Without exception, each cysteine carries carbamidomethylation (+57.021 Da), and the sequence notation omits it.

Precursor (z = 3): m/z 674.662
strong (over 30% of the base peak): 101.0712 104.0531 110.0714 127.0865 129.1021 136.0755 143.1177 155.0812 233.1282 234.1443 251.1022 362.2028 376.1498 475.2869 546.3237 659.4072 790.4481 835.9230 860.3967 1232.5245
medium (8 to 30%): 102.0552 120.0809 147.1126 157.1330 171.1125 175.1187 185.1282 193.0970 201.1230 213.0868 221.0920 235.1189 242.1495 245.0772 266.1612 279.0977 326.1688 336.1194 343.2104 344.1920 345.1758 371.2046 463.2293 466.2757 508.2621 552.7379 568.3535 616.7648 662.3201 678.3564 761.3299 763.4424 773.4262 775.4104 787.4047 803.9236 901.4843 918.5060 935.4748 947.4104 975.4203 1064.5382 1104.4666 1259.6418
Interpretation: GPMSMKEVDEQMLAIQSK
Confidence: 99%
Modifications: none; Calculated mass: 2020.9632 Da; Explained intensity: 57%; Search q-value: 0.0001; Order not fixed by the main ion series: G1-P2, M3-E7
Assigned peaks:
ion	m/z
Q immonium	101.0712
E immonium	102.0552
M immonium	104.0531
a2+	127.0865
y1-H2O+	129.1021
y1+	147.1126
b2+	155.0812
LA-CO internal	157.1330
LA internal	185.1282
y2+	234.1443
IQ internal	242.1495
DE internal	245.0772
y3-H2O+	344.1920
y3-NH3+	345.1758
y3+	362.2028
y4+	475.2869
y5+	546.3237
b10++	552.7379
b11++	616.7648
y6+	659.4072
b7+	761.3299
y7-NH3+	773.4262
y7+	790.4481
b8+	860.3967
y8-NH3+	901.4843
y8+	918.5060
b9+	975.4203
b10+	1104.4666
b11+	1232.5245

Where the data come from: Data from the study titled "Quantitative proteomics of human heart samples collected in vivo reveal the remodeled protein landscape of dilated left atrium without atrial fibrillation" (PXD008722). Taxonomy: Homo sapiens. Recorded for this sample: material: right atrium biopsy; clinical group: mitral valve regurgitation; fraction: 3. The digesting enzyme was trypsin. Mass spectrometer: Q Exactive. Fragmentation method: HCD.